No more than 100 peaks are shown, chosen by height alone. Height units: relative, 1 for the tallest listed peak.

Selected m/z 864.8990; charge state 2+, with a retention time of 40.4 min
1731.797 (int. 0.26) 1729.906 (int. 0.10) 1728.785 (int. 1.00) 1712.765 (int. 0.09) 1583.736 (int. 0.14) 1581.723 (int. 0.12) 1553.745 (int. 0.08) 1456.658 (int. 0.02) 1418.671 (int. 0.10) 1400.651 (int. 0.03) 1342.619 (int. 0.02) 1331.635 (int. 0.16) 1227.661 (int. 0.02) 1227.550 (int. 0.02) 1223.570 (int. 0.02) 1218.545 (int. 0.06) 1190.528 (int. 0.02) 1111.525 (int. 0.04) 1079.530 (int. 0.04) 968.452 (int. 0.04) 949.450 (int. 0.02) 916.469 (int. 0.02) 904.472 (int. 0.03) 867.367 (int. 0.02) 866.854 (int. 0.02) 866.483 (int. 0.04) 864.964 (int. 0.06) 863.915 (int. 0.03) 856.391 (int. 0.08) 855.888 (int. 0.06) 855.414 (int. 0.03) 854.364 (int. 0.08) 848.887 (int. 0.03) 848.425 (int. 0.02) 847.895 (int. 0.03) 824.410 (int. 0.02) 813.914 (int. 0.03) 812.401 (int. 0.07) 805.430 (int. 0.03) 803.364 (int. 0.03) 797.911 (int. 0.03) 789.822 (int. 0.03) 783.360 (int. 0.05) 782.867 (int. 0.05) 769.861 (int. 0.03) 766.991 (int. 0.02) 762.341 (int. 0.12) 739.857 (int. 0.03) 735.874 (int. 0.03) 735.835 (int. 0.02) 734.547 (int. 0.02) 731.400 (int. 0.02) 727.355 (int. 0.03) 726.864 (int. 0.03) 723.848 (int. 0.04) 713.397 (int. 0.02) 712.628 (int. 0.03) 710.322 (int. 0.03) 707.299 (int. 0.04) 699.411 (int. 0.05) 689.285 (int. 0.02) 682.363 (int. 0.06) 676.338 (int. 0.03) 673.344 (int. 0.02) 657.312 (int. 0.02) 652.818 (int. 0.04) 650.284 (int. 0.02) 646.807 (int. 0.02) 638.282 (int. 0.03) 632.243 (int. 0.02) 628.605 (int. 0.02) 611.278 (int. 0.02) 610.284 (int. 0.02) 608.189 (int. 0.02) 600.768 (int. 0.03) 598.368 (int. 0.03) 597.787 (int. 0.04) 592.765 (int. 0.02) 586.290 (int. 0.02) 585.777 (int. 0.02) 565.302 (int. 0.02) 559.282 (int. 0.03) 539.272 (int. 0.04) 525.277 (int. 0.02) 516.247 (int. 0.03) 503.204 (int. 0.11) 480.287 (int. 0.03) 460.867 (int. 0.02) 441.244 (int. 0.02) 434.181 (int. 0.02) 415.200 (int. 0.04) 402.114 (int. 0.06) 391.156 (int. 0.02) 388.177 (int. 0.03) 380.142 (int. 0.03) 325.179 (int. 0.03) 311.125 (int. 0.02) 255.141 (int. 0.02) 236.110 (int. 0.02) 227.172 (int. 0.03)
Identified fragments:
y2 +YE: 311.125
y6: 762.341
y9 +GFI: 1079.530
y12 +DDF: 1456.658
b4: 388.177
b5 +D: 503.204
b6 +F: 650.284
b7 +G: 707.299
b8 +F: 854.364
b11 +IHN: 1218.545
b12 +L: 1331.635
b13 +S: 1418.671
b14 +Y: 1581.723
y3-H2O: 380.142
b3-H2O: 255.141
b7-H2O: 689.285
b9-H2O: 949.450
b11-H2O(2+): 600.768
b12-H2O(2+): 657.312
b13-H2O: 1400.651
b14-NH3(2+): 782.867
a14: 1553.745
p-H2O(2+): 855.888
p-NH3(2+): 856.391
p: 1728.785
Candidate: GSKDDFGFIHNLSYE (secure, 99%)
Chemical formula: C78H109N19O26; Monoisotopic mass: 1727.7791 Da; Intensity explained: 47%; Bonds covered: 11 of 14; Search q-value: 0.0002; From protein: TonB-dependent outer membrane receptor ChvT (chvT, A0A0H3CCA6); Protein positions: 500-514; Taxon: Caulobacter vibrioides; Cleavage: one end was not made by the enzyme; Order not fixed by the main ion series: G1-K3, H10-N11

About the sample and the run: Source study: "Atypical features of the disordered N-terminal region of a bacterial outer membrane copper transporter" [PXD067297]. Sample source (organism): Caulobacter vibrioides NA1000. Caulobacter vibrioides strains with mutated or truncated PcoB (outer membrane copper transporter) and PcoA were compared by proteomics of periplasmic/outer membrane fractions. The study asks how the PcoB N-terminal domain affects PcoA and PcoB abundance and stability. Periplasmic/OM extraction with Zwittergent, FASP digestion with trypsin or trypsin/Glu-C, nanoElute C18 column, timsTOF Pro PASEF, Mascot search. Protein digestion was performed with trypsin. The spectra were recorded on timsTOF Pro.